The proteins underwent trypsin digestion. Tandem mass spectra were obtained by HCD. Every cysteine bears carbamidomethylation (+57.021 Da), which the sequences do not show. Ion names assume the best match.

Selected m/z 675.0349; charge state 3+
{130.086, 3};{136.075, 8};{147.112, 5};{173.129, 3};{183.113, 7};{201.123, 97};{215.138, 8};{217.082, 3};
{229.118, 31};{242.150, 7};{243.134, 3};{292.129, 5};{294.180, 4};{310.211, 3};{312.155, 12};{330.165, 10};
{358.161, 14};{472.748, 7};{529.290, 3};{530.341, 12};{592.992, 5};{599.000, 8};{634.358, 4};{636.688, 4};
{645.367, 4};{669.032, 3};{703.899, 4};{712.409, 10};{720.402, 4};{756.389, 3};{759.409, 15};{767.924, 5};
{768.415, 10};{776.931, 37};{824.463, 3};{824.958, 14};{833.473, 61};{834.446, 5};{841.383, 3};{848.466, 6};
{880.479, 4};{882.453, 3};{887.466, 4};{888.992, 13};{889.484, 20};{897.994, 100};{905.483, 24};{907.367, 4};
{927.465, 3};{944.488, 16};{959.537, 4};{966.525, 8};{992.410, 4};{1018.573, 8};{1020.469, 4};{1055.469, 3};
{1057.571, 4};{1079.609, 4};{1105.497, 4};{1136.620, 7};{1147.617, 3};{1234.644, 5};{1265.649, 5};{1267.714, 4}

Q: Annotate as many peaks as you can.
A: y1 +K (147.112), y4 +NRL (530.341), y5 +D (645.367), y6 +N (759.409), y7 +Q (887.466), y8 +G (944.488), y8^2 (472.748), y9 +L (1057.571), y9^2 (529.290), y11 +PI (1267.714), y11^2 (634.358), y12^2 +R (712.409), y13^2 +E (776.931), y14^2 +I (833.473), y15^2 +E (897.994), y15^3 (599.000), b2 +DL (229.118), b3 +E (358.161), b6 +IER (756.389), b8 +PI (966.525), b9 +L (1079.609), b10 +G (1136.620), b15^2 (882.453), y1-17 (130.086), y8-17 (927.465), y12-17^2 (703.899), y13-18^2 (767.924), y13-17^2 (768.415), y14-18^2 (824.463), y14-17^2 (824.958), y15-18^2 (888.992), y15-17^2 (889.484), a2 (201.123), a3 (330.165), precursor-18^3 (669.032), internal-LE-28 (215.138), internal-LE (243.134)

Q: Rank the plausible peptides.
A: DLEIERPILGQNDNRLK (confidence 99%)
Probably mixed in: ISELGAGNGGVVFK, charge 2, m/z 674.37; its peaks: y2 (294.180), y7 (720.402), y9 (848.466), y10 (905.483), y11 (1018.573), y12 (1147.617), y13 (1234.644)